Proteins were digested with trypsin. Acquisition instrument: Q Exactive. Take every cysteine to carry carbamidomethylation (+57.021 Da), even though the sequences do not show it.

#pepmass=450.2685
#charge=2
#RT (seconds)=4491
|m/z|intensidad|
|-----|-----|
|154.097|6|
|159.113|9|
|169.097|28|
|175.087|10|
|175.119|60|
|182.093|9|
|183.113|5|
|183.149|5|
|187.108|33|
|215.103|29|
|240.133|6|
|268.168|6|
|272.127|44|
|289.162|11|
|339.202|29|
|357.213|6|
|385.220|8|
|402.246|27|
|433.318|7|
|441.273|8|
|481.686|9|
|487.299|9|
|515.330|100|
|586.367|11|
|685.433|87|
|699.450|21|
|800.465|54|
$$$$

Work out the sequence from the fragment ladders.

Precursor at m/z 450.2685 and 2+, hence neutral mass 898.522 Da.

With water plus a proton (19.018) as the starting point, the y ladder from the C-terminus reads:
y1 175.119: +156.101 = R
y2 289.162: +114.043 = N
y3 402.246: +113.084 = L/I
y4 515.330: +113.084 = L/I
y6 685.433: +170.103 = maybe A + V, or G + L/I; order not shown
y7 800.465: +115.032 = D
What remains between the final y ion and the whole peptide (MH+)? 99.06 = V

Stepping through the b ions from the N-terminus, beginning from a proton (1.007):
b2 215.103: +214.096 = maybe D + V; order not shown
b3 272.127: +57.024 = G

Across the two ladders, b 272.127 to the complement of y 515.330: 113.08 = L/I

Assigned peptide VDGIIINR, theoretical mass 898.524 Da. These steps cannot tell L from I.

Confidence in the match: confident
Ions assigned: y1 (175.119); a2 (187.108); b2 (215.103); b3 (272.127); y2 (289.162); y3-NH3 (385.220); y3 (402.246); y4 (515.330); y6 (685.433); y7 (800.465)